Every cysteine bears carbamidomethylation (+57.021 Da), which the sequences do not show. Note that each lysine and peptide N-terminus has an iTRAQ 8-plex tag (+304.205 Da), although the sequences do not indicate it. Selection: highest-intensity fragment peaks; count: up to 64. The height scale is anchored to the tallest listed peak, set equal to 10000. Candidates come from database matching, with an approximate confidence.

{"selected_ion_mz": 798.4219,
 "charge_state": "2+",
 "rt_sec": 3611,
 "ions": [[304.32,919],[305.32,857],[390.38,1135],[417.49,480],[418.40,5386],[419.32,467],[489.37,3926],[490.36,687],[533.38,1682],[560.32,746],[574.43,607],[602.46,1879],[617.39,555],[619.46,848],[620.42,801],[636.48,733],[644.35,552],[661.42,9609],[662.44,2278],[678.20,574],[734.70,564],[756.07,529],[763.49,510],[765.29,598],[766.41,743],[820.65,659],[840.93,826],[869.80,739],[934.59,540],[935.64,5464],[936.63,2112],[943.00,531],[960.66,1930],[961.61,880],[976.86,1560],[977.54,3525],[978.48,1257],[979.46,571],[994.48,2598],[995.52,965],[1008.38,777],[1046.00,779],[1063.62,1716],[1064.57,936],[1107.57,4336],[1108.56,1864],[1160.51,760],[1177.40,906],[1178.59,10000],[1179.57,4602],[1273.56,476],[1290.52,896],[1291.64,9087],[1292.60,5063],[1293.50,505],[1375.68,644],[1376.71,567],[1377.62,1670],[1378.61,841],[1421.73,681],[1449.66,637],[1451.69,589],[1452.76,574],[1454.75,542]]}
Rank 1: LAIW(+31.99)DTAGQER
How sure: fairly high
Mods: dioxidation on W4; Error: +2.2 ppm; Bond coverage: 8 of 10; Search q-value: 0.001; Observed mass: 1594.829 Da
Assignments: {"304.32": "y2", "390.38": "a1", "418.40": "b1", "419.32": "b1 isotope", "489.37": "b2 or y4", "560.32": "y5", "574.43": "a3", "602.46": "b3", "644.35": "y6-NH3", "661.42": "y6", "662.44": "y6 isotope", "820.65": "b4", "935.64": "b5", "936.63": "b5 isotope", "994.48": "y8", "995.52": "y8 isotope", "1107.57": "y9", "1108.56": "y9 isotope", "1160.51": "y10-H2O", "1178.59": "y10", "1179.57": "y10 isotope", "1421.73": "b10"}

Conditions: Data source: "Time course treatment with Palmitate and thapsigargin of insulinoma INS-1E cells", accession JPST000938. Sample: Rattus rattus. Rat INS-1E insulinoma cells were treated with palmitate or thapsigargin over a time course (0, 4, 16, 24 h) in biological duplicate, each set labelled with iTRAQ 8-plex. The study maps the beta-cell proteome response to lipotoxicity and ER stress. Conditions of this sample: material: INS-1E insulinoma cells; strain: INS-1E. The digesting enzyme was trypsin. For these measurements the instrument was LTQ Orbitrap Velos and fragmentation was done by CID. Fragment m/z values are accurate only to about 0.5.